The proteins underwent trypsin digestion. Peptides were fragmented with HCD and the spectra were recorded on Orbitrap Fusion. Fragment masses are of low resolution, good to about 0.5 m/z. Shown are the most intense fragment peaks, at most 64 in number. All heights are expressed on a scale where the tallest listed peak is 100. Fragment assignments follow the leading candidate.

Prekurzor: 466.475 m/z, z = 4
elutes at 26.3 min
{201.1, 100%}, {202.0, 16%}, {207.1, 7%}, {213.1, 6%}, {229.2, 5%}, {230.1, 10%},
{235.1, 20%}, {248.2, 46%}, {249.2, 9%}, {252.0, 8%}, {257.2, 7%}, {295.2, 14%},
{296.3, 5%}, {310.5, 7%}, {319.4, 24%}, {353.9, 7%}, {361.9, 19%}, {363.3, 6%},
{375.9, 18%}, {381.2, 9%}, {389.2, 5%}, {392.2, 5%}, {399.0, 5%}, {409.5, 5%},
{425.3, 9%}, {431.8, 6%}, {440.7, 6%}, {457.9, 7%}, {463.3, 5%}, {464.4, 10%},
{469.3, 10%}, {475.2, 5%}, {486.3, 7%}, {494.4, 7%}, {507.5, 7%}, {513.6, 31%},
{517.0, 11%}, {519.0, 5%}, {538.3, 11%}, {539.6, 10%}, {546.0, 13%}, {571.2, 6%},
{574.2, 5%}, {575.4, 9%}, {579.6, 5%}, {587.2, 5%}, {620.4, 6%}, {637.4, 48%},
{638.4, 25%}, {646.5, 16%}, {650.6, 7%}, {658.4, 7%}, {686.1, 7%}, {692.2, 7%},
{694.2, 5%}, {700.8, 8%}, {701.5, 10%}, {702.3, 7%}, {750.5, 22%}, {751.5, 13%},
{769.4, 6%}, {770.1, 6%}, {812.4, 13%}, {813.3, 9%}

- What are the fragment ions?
  201.1  a2
248.2  y2
513.6  y14+++
546.0  b11-H2O++ or y15+++
812.4  y7
464.4  y4
230.1  y2-H2O
575.4  y10++ or y5-NH3
457.9  b9++
769.4  y14++
363.3  y3
229.2  b2
463.3  b4
519.0  y9++

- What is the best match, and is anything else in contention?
  DLPHGGHLSHGYQTDTK
Reliability: very strong

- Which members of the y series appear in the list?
  y2, y3, y4, y7, y9 and y14.